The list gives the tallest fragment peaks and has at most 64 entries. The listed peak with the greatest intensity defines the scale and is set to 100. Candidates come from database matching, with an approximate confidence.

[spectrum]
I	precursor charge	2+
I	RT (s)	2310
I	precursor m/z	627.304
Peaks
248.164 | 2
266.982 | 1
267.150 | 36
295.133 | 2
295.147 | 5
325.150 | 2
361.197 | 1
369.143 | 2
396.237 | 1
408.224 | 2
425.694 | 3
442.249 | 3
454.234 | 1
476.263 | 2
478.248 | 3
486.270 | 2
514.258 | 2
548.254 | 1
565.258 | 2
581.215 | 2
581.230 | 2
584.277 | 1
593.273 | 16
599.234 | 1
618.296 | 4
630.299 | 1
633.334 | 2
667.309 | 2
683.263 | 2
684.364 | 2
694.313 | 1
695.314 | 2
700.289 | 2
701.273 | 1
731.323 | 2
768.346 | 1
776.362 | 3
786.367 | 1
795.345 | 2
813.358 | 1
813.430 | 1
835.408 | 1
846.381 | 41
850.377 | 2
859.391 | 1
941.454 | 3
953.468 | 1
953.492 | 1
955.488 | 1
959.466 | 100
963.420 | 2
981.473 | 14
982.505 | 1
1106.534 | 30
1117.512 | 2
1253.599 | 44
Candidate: FFLN(-17.03)GVDTETK
Match confidence: favoured, 70%
Lower-ranked matches: something unlisted [outside chance, 30%]
Observed mass: 1252.593 Da
Interpreted peaks: 248.164 is y2, 478.248 is y4, 593.273 is y5, 846.381 is y8, 959.466 is y9, 1106.534 is y10, 295.147 is b2, 408.224 is b3, 776.362 is b7, 941.454 is y9-H2O, 859.391 is b8-H2O, 267.150 is a2, 618.296 is precursor-H2O++, 1253.599 is precursor

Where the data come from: This one is from Caulobacter vibrioides NA1000. Sample details: strain: NA1000; medium: PYE. Digestion was done with trypsin. The measurements were made on timsTOF Pro.